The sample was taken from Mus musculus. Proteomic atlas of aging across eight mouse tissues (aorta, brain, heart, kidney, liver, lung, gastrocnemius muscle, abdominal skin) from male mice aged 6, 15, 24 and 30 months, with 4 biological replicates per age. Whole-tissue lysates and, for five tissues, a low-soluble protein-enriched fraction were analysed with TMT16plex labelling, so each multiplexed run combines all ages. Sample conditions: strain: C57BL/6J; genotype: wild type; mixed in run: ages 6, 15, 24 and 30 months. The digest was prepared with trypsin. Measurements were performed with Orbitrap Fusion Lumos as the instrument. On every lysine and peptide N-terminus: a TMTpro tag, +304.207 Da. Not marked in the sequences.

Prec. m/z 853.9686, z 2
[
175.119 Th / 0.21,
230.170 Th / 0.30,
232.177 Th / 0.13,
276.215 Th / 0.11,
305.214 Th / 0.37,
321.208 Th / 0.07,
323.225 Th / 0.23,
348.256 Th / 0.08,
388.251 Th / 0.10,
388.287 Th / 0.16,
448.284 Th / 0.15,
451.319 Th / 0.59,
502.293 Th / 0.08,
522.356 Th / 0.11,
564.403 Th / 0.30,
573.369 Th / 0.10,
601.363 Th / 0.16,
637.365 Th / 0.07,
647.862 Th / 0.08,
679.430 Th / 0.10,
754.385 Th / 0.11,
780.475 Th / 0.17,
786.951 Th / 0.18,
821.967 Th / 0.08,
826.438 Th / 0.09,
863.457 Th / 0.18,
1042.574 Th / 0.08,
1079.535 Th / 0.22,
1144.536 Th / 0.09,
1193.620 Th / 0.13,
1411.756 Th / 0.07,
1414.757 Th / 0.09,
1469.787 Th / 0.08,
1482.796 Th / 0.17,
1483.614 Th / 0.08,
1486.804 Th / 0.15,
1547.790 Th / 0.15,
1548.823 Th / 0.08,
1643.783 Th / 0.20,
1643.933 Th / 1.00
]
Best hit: M(+15.99)NVFDTDLK, probability 99%
Mods: oxidation on M1; Elemental formula: C63[13C]14H125N13[15N]4O23S; Mass error: +1.2 ppm; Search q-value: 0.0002; Taxon: Mus musculus; Neutral mass: 1705.923 Da
What each peak is: y1 +K (451.319); y2 +L (564.403); y3 +D (679.430); y4 +T (780.475); y6 +FD (1042.574); b2-CH4SO (502.293); b3-CH4SO (601.363); b5-CH4SO (863.457); b7-CH4SO (1079.535); a3 (637.365); precursor-CH4SO²⁺ (821.967); whole tag (305.214)